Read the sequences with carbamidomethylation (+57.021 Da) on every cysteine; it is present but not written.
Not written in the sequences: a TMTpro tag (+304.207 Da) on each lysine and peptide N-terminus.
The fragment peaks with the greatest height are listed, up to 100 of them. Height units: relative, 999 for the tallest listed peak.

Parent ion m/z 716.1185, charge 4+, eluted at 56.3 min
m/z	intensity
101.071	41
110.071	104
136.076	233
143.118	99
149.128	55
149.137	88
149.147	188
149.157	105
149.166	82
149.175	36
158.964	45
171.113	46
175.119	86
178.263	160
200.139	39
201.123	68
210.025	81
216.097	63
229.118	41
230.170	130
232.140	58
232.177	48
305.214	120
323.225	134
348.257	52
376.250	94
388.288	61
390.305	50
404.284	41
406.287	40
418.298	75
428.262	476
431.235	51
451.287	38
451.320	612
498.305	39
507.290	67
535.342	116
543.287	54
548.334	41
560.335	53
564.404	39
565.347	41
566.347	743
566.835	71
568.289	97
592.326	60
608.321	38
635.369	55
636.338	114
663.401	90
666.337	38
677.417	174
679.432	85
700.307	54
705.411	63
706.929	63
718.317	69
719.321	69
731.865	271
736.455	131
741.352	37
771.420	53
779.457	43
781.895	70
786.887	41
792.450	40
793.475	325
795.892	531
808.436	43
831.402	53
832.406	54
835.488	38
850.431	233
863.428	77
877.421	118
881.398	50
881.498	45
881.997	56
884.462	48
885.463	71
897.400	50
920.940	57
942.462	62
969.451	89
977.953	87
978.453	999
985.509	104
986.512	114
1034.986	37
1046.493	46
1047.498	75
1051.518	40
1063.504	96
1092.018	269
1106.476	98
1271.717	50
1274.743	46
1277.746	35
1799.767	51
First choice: AMEVDERPTEQYSDIGGLDK, probability 0.99
Modified residues: only the fixed ones
Intensity explained: 53%
Protein's organism: Mus musculus
Stretches of unproven order: V4-D5, E6-R7, P8-E10
Annotated peaks: 451.320 y1 | 566.347 y2 | 679.432 y3 | 736.455 y4 | 793.475 y5 | 376.250 b1 | 507.290 b2 | 636.338 b3 | 850.431 b5 | 568.289 b7(2+) | 731.865 b10(2+) | 795.892 b11(2+) | 877.421 b12(2+) | 920.940 b13(2+) | 978.453 b14(2+) | 1034.986 b15(2+) | 1063.504 b16(2+) | 1092.018 b17(2+) | 548.334 y2-H2O | 786.887 b11-H2O(2+) | 969.451 b14-H2O(2+) | 348.257 a1 | 143.118 int. IG-CO | 171.113 int. IG | 201.123 int. EV-CO | 229.118 int. EV | 101.071 imm(Q) | 136.076 imm(Y) | 305.214 whole tag

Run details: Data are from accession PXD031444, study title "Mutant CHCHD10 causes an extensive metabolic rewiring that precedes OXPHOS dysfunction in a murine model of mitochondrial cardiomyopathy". Taxon: Mus musculus. Experimental condition: material: heart. Digest: trypsin. Mass spectrometer Orbitrap Fusion Lumos, fragmentation HCD.